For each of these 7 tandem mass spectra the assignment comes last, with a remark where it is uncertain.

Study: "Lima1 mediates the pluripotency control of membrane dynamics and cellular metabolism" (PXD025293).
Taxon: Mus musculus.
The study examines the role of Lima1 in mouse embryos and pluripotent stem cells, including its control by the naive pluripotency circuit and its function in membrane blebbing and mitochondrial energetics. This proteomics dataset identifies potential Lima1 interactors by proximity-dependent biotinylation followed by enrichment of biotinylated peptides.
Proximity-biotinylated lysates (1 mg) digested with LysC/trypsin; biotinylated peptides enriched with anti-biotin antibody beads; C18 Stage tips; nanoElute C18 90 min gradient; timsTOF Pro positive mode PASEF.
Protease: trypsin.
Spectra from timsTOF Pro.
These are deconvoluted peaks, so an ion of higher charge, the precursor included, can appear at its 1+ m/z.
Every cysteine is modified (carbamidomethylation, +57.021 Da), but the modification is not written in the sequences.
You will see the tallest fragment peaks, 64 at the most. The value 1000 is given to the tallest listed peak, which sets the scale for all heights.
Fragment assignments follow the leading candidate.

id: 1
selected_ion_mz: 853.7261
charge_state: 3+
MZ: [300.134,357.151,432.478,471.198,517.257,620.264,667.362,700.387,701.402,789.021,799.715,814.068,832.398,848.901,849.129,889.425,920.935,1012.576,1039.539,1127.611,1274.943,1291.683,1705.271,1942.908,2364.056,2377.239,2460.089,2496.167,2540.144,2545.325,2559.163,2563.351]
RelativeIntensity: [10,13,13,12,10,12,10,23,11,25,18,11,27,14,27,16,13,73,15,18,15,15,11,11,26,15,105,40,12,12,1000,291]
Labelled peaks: {"700.387": "y6", "1012.576": "y9", "1127.611": "y10", "920.935": "y16++", "2460.089": "y21", "471.198": "b4", "2559.163": "p"}
Ranking:
* VPCNFTM[Oxidation]TAACYDPSKPQTQVK (90%)
Precursor error: -1.5 ppm | Matched intensity: 65% | Backbone bonds with an ion: 6 of 21 | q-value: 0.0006

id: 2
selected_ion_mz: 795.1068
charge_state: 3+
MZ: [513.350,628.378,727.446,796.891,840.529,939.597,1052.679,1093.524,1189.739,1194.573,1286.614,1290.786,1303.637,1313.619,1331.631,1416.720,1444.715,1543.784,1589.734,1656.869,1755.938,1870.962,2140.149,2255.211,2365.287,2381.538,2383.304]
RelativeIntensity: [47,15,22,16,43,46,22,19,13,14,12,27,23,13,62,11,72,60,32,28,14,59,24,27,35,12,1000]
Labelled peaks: {"513.350": "y4", "628.378": "y5", "727.446": "y6", "840.529": "y7", "939.597": "y8", "1052.679": "y9", "1189.739": "y10", "1290.786": "y11", "1093.524": "b11", "1194.573": "b12", "1331.631": "b13", "1444.715": "b14", "1543.784": "b15", "1656.869": "b16", "1755.938": "b17", "1870.962": "b18", "2140.149": "b20", "1313.619": "b13-H2O", "1303.637": "a13", "1416.720": "a14", "2383.304": "p"}
Ranking:
* RGYSLVSGGTDTHLVLVDLRPK (90%)
Precursor error: -1.4 ppm | Matched intensity: 92% | Backbone bonds with an ion: 9 of 21 | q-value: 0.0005

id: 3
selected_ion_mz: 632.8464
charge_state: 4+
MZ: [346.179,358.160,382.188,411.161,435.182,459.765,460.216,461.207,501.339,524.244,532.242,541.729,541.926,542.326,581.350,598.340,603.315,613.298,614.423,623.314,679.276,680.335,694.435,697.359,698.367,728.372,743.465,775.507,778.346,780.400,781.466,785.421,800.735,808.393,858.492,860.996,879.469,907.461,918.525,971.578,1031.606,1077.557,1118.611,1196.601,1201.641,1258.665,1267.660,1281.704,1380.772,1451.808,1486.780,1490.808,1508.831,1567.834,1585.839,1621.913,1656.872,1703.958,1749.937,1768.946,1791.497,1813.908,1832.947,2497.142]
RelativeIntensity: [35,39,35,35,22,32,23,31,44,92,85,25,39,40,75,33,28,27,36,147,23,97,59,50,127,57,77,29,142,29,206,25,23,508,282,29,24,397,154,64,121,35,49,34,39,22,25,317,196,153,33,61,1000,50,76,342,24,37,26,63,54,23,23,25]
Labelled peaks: {"581.350": "y5", "694.435": "y6", "781.466": "y7", "918.525": "y8", "459.765": "y8++", "1031.606": "y9", "1281.704": "y11", "1380.772": "y12", "1451.808": "y13", "1508.831": "y14", "1621.913": "y15", "860.996": "y16++", "411.161": "b4", "524.244": "b5", "623.314": "b6", "680.335": "b7", "808.393": "b8", "907.461": "b9", "1077.557": "b11", "785.421": "b23+++", "1490.808": "y14-H2O", "1703.958": "y16-NH3", "780.400": "a8", "879.469": "a9"}
Ranking:
* DASHLVGQVLGAVSYLHSLGIVHR (99%)
Precursor error: -3.7 ppm | Matched intensity: 68% | Backbone bonds with an ion: 16 of 23 | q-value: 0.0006

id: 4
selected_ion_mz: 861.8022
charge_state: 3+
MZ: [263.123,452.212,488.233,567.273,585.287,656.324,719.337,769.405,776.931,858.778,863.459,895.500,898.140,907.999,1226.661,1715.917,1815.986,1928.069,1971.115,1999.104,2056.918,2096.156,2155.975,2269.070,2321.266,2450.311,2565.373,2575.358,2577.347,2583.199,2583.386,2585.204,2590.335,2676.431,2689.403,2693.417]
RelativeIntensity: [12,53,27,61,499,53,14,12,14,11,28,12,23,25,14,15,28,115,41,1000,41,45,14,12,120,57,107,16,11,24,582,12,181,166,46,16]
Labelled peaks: {"1928.069": "y15", "1999.104": "y16", "585.287": "b5", "656.324": "b6", "776.931": "b13++", "2450.311": "y20-H2O", "567.273": "b5-H2O", "2583.386": "p"}
Ranking:
* DIENLAREELQKLLLEQMELR (45%)

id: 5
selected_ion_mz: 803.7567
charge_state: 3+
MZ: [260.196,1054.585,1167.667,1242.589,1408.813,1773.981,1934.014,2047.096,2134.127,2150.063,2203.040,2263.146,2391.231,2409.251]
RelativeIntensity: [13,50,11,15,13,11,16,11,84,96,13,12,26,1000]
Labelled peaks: {"260.196": "y2", "1054.585": "y9", "1167.667": "y10", "1408.813": "y12", "1773.981": "y15", "1934.014": "y16", "2047.096": "y17", "2134.127": "y18", "1242.589": "b10", "2150.063": "b18", "2263.146": "b19", "2409.251": "p"}
Ranking:
* FQSLCHLDLQLPSLRPEDLK (90%)
Precursor error: -1.6 ppm | Matched intensity: 97% | Backbone bonds with an ion: 9 of 19 | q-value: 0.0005

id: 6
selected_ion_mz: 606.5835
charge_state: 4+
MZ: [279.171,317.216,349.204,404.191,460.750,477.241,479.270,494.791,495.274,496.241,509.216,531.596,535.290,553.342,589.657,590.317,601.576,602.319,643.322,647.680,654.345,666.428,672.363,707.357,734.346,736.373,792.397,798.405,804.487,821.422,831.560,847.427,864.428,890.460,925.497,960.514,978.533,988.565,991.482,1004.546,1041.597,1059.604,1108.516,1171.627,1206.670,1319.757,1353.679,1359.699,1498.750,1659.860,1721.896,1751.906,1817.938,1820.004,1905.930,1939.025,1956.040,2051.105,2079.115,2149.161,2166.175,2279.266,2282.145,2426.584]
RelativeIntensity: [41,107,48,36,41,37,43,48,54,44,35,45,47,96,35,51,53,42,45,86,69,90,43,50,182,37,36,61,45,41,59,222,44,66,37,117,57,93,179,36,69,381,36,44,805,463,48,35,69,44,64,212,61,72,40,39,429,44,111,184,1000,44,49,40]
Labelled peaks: {"317.216": "y3", "553.342": "y5", "666.428": "y6", "988.565": "y9", "494.791": "y9++", "1059.604": "y10", "1206.670": "y11", "1319.757": "y12", "1956.040": "y17", "978.533": "y17++", "2166.175": "y19", "2279.266": "y20", "991.482": "b9", "496.241": "b9++", "1939.025": "y17-NH3", "2051.105": "y18-H2O", "2149.161": "y19-NH3", "404.191": "int FAGQ", "477.241": "int PIHE", "734.346": "int PIHEEQ"}
Ranking:
* GSLPIHEEQLLFAGQHIHVLGK (99%)
Precursor error: -3.0 ppm | Matched intensity: 62% | Backbone bonds with an ion: 11 of 21 | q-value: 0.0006

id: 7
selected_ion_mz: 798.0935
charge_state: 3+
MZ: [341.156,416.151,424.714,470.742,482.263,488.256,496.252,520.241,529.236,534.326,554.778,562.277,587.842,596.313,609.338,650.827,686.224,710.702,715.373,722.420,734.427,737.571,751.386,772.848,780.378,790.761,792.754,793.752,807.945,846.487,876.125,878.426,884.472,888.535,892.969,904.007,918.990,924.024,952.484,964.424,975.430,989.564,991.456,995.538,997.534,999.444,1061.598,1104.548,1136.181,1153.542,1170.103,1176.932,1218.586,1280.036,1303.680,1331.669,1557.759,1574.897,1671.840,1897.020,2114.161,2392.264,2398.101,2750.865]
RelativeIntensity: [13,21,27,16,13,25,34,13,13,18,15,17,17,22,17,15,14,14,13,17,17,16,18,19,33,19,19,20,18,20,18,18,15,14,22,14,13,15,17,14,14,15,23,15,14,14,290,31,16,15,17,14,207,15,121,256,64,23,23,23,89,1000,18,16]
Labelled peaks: {"496.252": "y3", "609.338": "y4", "722.420": "y5", "1061.598": "y8", "587.842": "y9++", "2114.161": "y17", "416.151": "b3", "529.236": "b4", "488.256": "b8++", "1104.548": "b9", "1218.586": "b10", "1331.669": "b11", "1557.759": "b13", "1897.020": "b16", "1303.680": "a11", "2392.264": "p"}
Ranking:
* DYHLLHPVENIPEIILYWK (99%)
Precursor error: -1.7 ppm | Matched intensity: 73% | Backbone bonds with an ion: 11 of 18 | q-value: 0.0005